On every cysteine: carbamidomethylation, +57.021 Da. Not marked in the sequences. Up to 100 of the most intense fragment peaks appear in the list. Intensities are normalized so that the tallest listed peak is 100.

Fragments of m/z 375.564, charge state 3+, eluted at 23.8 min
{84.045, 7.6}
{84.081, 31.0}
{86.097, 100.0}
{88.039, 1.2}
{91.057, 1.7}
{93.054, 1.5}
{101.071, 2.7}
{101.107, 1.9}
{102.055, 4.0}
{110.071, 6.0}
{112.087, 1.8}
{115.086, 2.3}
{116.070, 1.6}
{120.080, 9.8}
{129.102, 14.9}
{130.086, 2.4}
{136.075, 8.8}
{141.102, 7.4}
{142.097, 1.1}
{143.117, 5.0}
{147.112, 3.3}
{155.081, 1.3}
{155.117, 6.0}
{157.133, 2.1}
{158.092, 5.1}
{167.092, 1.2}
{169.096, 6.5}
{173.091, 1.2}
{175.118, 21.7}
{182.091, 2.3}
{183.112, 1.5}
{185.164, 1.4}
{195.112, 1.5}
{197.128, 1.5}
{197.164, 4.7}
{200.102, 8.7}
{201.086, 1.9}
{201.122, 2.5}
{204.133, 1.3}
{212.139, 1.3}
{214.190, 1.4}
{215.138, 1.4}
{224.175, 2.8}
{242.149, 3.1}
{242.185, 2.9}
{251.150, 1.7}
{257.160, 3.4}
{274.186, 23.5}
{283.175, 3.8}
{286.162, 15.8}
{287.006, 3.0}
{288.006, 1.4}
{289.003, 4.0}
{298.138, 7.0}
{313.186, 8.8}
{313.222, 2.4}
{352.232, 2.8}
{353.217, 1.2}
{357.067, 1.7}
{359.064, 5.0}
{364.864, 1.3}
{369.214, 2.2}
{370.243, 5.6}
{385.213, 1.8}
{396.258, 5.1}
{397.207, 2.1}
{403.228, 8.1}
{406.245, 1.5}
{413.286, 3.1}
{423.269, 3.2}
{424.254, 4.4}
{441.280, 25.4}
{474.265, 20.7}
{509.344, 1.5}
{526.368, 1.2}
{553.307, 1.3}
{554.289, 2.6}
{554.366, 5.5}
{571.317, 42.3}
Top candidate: KLQALPAEVR [99%]
Modified residues: none
Explained intensity: 77%
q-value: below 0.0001
Protein match: Delta-1-pyrroline-5-carboxylate synthase (P5CS, B7GBH2)
Location: 328-337
Peak assignments:
175.12 → y1
274.19 → y2
403.23 → y3
474.27 → y4
571.32 → y5
286.16 → y5²⁺
242.19 → b2
370.24 → b3
441.28 → b4
554.37 → b5
158.09 → y1-NH3
257.16 → y2-NH3
385.21 → y3-H2O
553.31 → y5-H2O
554.29 → y5-NH3
369.21 → y7-H2O²⁺
224.18 → b2-H2O
352.23 → b3-H2O
353.22 → b3-NH3
423.27 → b4-H2O
424.25 → b4-NH3
212.14 → b4-H2O²⁺
101.11 → a1
214.19 → a2
413.29 → a4
526.37 → a5
141.10 → int. PA-CO
169.10 → int. PA
173.09 → int. AE-CO
200.10 → int. QA
201.09 → int. AE
242.15 → int. LQ
298.14 → int. PAE
313.19 → int. LQA
397.21 → int. PAEV
84.05 → Imm-E-H2O
84.08 → Imm-K-NH3
86.10 → Imm-L/I
101.07 → Imm-Q
102.06 → Imm-E
112.09 → Imm-R-NH3

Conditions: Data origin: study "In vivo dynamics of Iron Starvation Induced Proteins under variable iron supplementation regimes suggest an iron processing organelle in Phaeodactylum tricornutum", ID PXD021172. The origin of the sample is Phaeodactylum tricornutum. Digestion of the proteins employed trypsin. Measured on Q Exactive Plus.